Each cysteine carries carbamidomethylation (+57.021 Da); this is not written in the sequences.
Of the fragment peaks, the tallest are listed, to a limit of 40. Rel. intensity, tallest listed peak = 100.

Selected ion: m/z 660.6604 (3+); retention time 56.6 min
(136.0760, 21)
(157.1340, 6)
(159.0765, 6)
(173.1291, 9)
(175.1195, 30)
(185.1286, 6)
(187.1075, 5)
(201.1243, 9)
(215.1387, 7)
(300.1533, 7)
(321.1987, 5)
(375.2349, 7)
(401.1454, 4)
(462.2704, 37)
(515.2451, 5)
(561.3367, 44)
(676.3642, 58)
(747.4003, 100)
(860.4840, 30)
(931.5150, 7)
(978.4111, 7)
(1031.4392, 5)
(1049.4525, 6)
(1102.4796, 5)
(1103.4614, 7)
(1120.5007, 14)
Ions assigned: y1+ at 175.12, y3+ at 375.23, y4+ at 462.27, y5+ at 561.34, y6+ at 676.36, y7+ at 747.40, y8+ at 860.48, y9+ at 931.52, b6+ at 515.25, b10+ at 978.41, b11+ at 1049.45, b12+ at 1120.50, b11-H2O+ at 1031.44, b12-H2O+ at 1102.48, b12-NH3+ at 1103.46, int(LA-CO) at 157.13, int(SI-CO) at 173.13, int(LA) at 185.13, int(VS) at 187.11, int(SI) at 201.12, int(TL) at 215.14, int(IAD) at 300.15, immonium Y at 136.08
ID: AGGDTLANYDAAIADVSSIR - very strong
Calculated monoisotopic mass: 1978.9596 Da | Explained intensity: 97% | Cleavages seen: 10 of 19 | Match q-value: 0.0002

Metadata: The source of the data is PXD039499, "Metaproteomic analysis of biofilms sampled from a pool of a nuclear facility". Sample conditions: organism: biofilm bacterial community (Sphingomonas, Caulobacter, Acidovorax); material: biofilm scraped from pool wall; setting: storage pool for radioactive materials in a nuclear facility. The proteins underwent trypsin digestion. For these measurements the instrument was Q Exactive HF.